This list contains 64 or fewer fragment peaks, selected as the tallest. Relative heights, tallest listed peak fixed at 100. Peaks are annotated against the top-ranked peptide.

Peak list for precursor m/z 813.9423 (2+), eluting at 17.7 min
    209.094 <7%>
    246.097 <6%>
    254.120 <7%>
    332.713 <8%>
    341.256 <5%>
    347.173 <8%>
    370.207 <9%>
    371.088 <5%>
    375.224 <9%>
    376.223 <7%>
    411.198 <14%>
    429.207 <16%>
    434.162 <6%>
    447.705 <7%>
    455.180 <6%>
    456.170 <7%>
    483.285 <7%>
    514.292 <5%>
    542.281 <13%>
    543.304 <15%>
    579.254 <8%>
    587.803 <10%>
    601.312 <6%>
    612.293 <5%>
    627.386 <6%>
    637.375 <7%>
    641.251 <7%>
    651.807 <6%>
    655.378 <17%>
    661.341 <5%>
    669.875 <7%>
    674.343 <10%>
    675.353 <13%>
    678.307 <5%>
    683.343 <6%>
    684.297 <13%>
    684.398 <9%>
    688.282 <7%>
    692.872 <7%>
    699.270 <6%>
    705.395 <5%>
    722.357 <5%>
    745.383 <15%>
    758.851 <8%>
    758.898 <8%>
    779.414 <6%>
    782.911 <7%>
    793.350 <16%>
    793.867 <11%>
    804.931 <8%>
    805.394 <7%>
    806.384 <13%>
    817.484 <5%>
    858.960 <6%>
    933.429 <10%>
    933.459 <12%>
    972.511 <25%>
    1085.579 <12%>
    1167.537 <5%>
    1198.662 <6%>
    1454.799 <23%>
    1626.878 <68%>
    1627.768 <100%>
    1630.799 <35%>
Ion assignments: 375.224 -> y3 +IDK; 674.343 -> y6 +GNQ; 745.383 -> y7 +A; 972.511 -> y10 +GGI; 1085.579 -> y11 +L; 543.304 -> y11²⁺; 1198.662 -> y12 +I; 1454.799 -> y16; 429.207 -> b6; 655.378 -> b8 +IL; 411.198 -> b6-H2O; 637.375 -> b8-H2O; 627.386 -> a8; 804.931 -> precursor-H2O²⁺; 1626.878 -> precursor
Call: TAAGGAILGGIAGNQIDK, 0.90
Formula: C69H119N21O24
Theoretical neutral mass: 1625.8737 Da
Intensity explained: 34%
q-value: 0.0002

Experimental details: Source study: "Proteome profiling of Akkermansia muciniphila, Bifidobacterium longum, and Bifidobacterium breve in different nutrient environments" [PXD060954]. organism=Akkermansia muciniphila ATCC BAA-835. Recorded for this sample: strain: ATCC BAA-835; treatment: monoculture; medium: BHI base medium; material: cell pellet; time: 24 h. The sample was digested using trypsin. Acquisition instrument: timsTOF Pro.